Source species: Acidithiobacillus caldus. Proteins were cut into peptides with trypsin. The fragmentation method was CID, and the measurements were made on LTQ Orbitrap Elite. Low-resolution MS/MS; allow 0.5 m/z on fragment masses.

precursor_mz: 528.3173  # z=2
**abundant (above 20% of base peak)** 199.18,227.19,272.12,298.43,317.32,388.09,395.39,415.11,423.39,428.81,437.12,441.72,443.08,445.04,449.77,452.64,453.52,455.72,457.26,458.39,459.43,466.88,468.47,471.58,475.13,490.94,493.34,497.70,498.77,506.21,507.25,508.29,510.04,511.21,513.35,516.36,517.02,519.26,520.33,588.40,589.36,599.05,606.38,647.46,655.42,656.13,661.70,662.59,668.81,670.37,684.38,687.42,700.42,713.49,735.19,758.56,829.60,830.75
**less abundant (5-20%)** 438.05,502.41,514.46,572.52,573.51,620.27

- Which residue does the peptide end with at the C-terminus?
  Residue: arginine (R).

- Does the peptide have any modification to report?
  No reportable modification.

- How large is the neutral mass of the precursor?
  1054.620 Da [(m/z − 1.00728) × 2].

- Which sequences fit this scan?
  * ILAAVEAAAAR (confidence 99%)

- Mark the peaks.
  199.18 a2, 227.19 b2, 298.43 b3, 317.32 y3, 388.09 y4, 459.43 y5, 468.47 b5, 519.26 precursor-H2O(2+), 588.40 y6, 589.36 y6+i, 687.42 y7, 758.56 y8, 829.60 y9, 830.75 y9+i

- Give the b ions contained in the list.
  b2, b3 and b5.

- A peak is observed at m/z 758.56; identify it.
  m/z 758.56: y8, the last 8 residues (AVEAAAAR), charge 1+.

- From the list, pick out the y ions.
  y3, y4, y5, y6, y7, y8 and y9.

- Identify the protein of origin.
  Small ribosomal subunit protein uS4 (rpsD, A0A1E7YQU9), residues 157 to 167.